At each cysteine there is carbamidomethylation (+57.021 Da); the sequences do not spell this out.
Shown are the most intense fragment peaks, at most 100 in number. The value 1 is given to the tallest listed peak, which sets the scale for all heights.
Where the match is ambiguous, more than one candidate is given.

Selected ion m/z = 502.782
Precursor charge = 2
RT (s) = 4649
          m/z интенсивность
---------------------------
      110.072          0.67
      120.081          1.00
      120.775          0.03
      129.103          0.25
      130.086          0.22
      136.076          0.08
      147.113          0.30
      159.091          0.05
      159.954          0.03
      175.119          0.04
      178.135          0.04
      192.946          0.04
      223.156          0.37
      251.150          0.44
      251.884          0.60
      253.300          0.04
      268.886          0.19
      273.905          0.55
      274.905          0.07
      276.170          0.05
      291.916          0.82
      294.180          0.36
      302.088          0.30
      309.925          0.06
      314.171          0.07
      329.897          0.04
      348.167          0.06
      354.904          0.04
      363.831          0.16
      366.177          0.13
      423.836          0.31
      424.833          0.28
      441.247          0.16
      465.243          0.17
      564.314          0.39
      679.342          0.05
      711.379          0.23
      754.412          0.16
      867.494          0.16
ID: HLDVVFFK
Conf.: 99%
PTMs: none | Molecular formula: C50H73N11O11 | Cleavages seen: 7 of 7 | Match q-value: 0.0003 | Protein match: Thioredoxin H3 (TRX3, Q42403) | Location: 56-63 | Observed mass: 1003.549 Da
Fragment assignments: 110.072: immonium H, 120.081: immonium F, 129.103: y1-H2O+, 130.086: y1-NH3+, 147.113: y1+, 223.156: a2+, 251.150: b2+, 276.170: y2-H2O+, 294.180: y2+, 314.171: internal DVV, 348.167: b3-H2O+, 366.177: b3+, 441.247: y3+, 465.243: b4+, 564.314: b5+, 711.379: b6+, 754.412: y6+, 867.494: y7+

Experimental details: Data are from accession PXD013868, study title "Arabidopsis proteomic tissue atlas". Origin (species): Arabidopsis thaliana. Tissues homogenized, trypsin digested; full proteome fractionated by hydrophilic strong anion exchange (24 fractions), phosphopeptides IMAC-enriched and basic RP fractionated; native SEC (Superose 6, 80 fractions); DDA on Q Exactive HF. The sample: strain: Columbia-0; genotype: wild type. enzyme=trypsin. Instrument used: Q Exactive HF. Fragmentation used: HCD.